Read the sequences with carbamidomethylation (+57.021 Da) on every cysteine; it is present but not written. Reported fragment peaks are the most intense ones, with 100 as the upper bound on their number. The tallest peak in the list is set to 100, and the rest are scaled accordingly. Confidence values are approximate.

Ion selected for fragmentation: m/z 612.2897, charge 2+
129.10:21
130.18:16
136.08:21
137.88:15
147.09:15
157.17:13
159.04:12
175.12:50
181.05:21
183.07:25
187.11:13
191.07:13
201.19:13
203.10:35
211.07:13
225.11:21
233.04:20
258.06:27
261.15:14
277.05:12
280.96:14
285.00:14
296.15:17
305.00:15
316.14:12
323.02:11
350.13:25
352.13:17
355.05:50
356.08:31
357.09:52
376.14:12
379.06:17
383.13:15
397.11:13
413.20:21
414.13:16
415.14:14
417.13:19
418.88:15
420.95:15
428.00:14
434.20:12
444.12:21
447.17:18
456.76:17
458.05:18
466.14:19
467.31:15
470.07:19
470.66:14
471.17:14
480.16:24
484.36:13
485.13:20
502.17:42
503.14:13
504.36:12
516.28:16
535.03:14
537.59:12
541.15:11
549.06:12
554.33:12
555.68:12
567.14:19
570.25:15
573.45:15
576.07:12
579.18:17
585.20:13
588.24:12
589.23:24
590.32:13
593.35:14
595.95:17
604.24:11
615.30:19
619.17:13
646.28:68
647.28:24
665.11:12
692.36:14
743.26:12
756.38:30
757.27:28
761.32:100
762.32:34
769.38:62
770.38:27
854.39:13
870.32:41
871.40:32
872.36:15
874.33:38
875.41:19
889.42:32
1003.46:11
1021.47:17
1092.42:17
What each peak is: 175.12 (y1 +R), 502.17 (y4 +PTE), 589.23 (y5 +S), 646.28 (y6 +G), 761.32 (y7 +D), 874.33 (y8 +L), 1021.47 (y9 +F), 1092.42 (y10 +A), 203.10 (b2 +MA), 350.13 (b3 +F), 743.26 (y7-18), 1003.46 (y9-18), 503.14 (y4 isotope), 647.28 (y6 isotope), 762.32 (y7 isotope), 875.41 (y8 isotope)
Proposed peptide: MAFLDGSPTER (confidence 99%)
Elemental formula: C52H82N14O18S
Calculated mass: 1222.5652 Da
Error: -0.3 ppm
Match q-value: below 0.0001
From protein: Phytoene dehydrogenase (Tery_4011, Q10XJ3)
Position in protein: 205-215
Organism: Trichodesmium erythraeum
Observed mass: 1222.565 Da

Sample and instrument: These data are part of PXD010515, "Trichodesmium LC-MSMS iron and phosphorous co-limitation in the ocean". Sample origin: Trichodesmium erythraeum IMS101. The sample: strain: IMS101. Digestion protease: trypsin. Mass spectrometer: Orbitrap Fusion. The fragment scans are low resolution (about ±0.5 m/z).